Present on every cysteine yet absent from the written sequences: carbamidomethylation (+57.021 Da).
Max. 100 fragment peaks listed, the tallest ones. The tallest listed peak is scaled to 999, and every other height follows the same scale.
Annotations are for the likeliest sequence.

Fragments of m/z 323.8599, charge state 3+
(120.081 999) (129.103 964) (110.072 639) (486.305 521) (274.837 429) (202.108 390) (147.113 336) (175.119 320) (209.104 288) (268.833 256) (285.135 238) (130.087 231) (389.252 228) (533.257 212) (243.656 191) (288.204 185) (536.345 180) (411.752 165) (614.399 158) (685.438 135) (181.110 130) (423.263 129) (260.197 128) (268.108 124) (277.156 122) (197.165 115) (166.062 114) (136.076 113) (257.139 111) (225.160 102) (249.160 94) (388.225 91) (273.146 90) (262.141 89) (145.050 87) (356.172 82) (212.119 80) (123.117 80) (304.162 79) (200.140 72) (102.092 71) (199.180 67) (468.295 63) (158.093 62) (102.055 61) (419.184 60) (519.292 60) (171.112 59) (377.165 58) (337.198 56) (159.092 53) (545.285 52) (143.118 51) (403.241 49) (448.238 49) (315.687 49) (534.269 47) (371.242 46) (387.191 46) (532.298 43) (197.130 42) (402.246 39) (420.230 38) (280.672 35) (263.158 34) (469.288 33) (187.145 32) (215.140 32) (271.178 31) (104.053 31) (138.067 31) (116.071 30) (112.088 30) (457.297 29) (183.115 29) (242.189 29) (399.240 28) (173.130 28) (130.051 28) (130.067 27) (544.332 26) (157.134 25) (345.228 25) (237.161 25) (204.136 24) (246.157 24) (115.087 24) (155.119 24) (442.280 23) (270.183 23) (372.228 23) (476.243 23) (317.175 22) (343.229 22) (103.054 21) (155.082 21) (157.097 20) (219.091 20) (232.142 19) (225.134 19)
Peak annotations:
  175.119 y1
  288.204 y2
  389.252 y3
  486.305 y4
  243.656 y4++
  614.399 y5
  685.438 y6
  411.752 y7++
  274.837 y7+++
  285.135 b2
  356.172 b3
  158.093 y1-NH3
  271.178 y2-NH3
  371.242 y3-H2O
  372.228 y3-NH3
  468.295 y4-H2O
  403.241 y7-NH3++
  257.139 a2
  337.198 int. HAK
  110.072 immonium H
  112.088 immonium R-NH3
  120.081 immonium F
Rank 1: FHAKPTLR
Probability: 0.99
Formula: C45H72N14O10
Intensity explained: 42%
Bonds covered: 7 of 7
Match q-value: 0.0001
Observed mass: 968.558 Da

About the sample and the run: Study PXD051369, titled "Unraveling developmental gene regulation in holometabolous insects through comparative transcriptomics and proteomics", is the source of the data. The sample derives from Bombyx mori. Conditions of this sample: material: whole animal; time: pupa, day 3 post-pupation; stage: pupa. The protease used was trypsin. The instrument was Orbitrap Exploris 480, and the fragmentation method was HCD.